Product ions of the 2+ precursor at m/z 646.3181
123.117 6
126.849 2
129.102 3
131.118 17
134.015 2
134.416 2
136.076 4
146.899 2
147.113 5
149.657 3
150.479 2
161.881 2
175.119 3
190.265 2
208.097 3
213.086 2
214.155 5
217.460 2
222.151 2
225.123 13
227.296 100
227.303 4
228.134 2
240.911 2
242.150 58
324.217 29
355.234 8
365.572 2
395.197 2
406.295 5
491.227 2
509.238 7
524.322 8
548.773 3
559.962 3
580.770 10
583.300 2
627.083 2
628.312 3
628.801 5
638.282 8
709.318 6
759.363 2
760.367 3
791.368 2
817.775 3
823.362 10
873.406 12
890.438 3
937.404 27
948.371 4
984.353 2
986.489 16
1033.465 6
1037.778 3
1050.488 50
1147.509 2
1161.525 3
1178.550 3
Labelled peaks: y1 +K (147.113), y3 +TM(ox) (395.197), y4 +N (509.238), y5 +E (638.282), y6 +A (709.318), y7 +N (823.362), y8 +N (937.404), y9 +I (1050.488), y10 +Q (1178.550), b2 +IQ (242.150), b3 +I (355.234), y1-18 (129.102), y4-18 (491.227), y7-64 (759.363), y8-64 (873.406), y9-64 (986.489), y9-17 (1033.465), y10-17 (1161.525), y10-18^2 (580.770), b2-17 (225.123), a2 (214.155), int(IN) (228.134)
Putative peptide: IQINNAENTM(ox)K, high
Theoretical neutral mass: 1290.6238 Da; Matched intensity: 52%; Backbone bonds with an ion: 9 of 10; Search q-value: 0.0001; Source protein: Laminin subunit alpha-4 (LAMA4, Q16363); Protein positions: 337-347

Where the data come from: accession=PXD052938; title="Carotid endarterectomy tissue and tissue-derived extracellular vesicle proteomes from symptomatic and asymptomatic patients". Species sampled: Homo sapiens. Carotid endarterectomy specimens from symptomatic and asymptomatic patients were dissected into the maximally diseased plaque zone and adjacent marginal zones. Extracellular vesicles were isolated from each region and profiled by label-free proteomics alongside a subset of intact tissues. The aim is to see how the plaque vesicle proteome differs by symptom status and tissue region. Peptides were generated by digestion with trypsin. Spectra were acquired by HCD fragmentation; the instrument was Orbitrap Exploris 480.